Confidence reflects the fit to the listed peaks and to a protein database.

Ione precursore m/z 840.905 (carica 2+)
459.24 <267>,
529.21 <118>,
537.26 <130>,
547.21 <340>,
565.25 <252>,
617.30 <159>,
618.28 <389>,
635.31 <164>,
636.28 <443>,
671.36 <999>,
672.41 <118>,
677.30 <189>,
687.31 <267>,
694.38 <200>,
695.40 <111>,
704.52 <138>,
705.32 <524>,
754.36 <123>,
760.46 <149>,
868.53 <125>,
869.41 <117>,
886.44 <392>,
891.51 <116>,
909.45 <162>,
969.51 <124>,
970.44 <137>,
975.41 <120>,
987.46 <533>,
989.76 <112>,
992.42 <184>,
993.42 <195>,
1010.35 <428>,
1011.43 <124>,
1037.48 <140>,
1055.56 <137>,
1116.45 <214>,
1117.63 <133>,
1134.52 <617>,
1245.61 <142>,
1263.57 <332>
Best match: GFNVEFTNTPDGNIR (confidence 99%)
PTMs: none
Species: Bdellovibrio bacteriovorus
Neutral mass: 1679.795 Da
Residues the ladder does not order: G1-V4, P10-D11, G12-R15
Peak annotations:
| m/z | ion |
|---|---|
| 459.24 | y4 |
| 529.21 | b5-H2O |
| 547.21 | b5 |
| 671.36 | y6 |
| 672.41 | y6 M+1 |
| 677.30 | b6-NH3 |
| 694.38 | b6 |
| 695.40 | b6 M+1 |
| 754.36 | y7-H2O |
| 886.44 | y8 |
| 909.45 | b8 |
| 970.44 | y9-NH3 |
| 987.46 | y9 |
| 992.42 | b9-H2O |
| 993.42 | b9-NH3 |
| 1010.35 | b9 |
| 1011.43 | b9 M+1 |
| 1134.52 | y10 |
| 1245.61 | y11-H2O |
| 1263.57 | y11 |

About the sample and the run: Proteins were proteolysed with trypsin. How were the ions fragmented? By CID. MS2 resolution: low (0.5 m/z tolerance).